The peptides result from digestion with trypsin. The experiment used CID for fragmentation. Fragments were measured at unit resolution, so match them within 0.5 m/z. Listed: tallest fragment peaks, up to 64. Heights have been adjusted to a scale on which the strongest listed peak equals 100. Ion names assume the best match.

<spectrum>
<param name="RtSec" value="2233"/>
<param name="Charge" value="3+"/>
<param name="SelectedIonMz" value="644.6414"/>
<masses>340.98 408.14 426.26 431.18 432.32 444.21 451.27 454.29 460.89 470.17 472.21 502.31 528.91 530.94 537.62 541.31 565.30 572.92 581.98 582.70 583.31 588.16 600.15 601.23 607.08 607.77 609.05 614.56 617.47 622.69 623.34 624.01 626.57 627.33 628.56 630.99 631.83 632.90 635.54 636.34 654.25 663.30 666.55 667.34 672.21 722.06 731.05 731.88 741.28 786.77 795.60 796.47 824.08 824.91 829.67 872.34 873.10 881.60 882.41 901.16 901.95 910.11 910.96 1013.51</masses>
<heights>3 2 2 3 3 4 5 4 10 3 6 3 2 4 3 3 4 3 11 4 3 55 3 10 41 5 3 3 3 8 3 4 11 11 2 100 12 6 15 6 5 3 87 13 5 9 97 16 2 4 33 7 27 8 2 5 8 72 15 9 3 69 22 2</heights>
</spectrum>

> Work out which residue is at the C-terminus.
Arginine, symbol R.

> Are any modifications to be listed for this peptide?
No, none to report.

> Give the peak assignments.
630.99,y10^2
731.05,y12^2
666.55,y11^2
881.60,y15^2
910.11,y16^2
588.16,y15^3
607.08,y16^3
795.60,y13^2
824.08,y14^2
635.54,b12^2
626.57,b12-H2O^2
601.23,b6
460.89,y7^2
901.16,y16-H2O^2
722.06,y12-H2O^2
472.21,b5
672.21,b7
451.27,y3
654.25,b7-H2O
663.30,y5

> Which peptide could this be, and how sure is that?
1. LGDGEEAPNETRPDIYR (99%)

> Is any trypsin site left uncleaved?
No missed sites.

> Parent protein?
Glucose-1-phosphate adenylyltransferase (glgC, A0A1M5XXM6, Butyrivibrio fibrisolvens), residues 357 to 373.